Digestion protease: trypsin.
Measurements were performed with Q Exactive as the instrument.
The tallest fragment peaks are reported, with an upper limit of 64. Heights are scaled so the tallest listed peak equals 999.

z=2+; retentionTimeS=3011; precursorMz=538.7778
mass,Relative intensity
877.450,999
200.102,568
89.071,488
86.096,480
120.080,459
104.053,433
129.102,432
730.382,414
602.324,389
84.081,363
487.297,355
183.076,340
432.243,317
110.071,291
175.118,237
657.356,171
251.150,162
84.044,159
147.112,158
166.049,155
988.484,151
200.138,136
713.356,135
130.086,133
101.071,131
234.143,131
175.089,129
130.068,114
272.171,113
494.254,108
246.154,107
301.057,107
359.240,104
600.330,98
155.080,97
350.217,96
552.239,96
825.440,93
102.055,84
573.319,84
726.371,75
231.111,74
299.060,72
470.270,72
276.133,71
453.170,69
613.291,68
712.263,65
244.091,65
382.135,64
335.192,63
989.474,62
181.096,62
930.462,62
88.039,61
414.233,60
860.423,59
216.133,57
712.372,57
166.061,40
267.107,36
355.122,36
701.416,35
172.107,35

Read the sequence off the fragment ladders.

Precursor m/z 538.7778 at 2+ works out to 1075.541 Da neutral mass.

y ions read from the C-terminal end; the starting point is water plus a proton (19.018):
y1 175.118: +156.100 = R
y2 246.154: +71.036 = A
y3 359.240: +113.086 = L/I
y4 487.297: +128.057 = Q
y5 602.324: +115.027 = D
y6 730.382: +128.058 = Q
y7 877.450: +147.068 = F
Gap between the last y ion and the whole peptide (MH+): 199.10 = a gap that may be A + Q (this step gives no order)

Reading, N- to C-terminus: [199.10]FQDQLAR (unresolved stretches are given as masses). L = Leu or Ile.

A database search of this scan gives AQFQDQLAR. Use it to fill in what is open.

199.10: AQ, 199.096 by calculation
The peptide's calculated mass is 1075.541 Da.

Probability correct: 99%
Ions assigned:
- 84.044: imm(Q-NH3)
- 86.096: imm(L/I)
- 88.039: imm(D)
- 101.071: imm(Q)
- 120.080: imm(F)
- 172.107: a2
- 175.118: y1
- 183.076: b2-NH3
- 200.102: b2
- 244.091: int(QD)
- 246.154: y2
- 276.133: int(QF)
- 359.240: y3
- 470.270: y4-NH3
- 487.297: y4
- 494.254: y8-H2O++
- 602.324: y5
- 712.372: y6-H2O
- 713.356: y6-NH3
- 730.382: y6
- 860.423: y7-NH3
- 877.450: y7
- 988.484: y8-NH3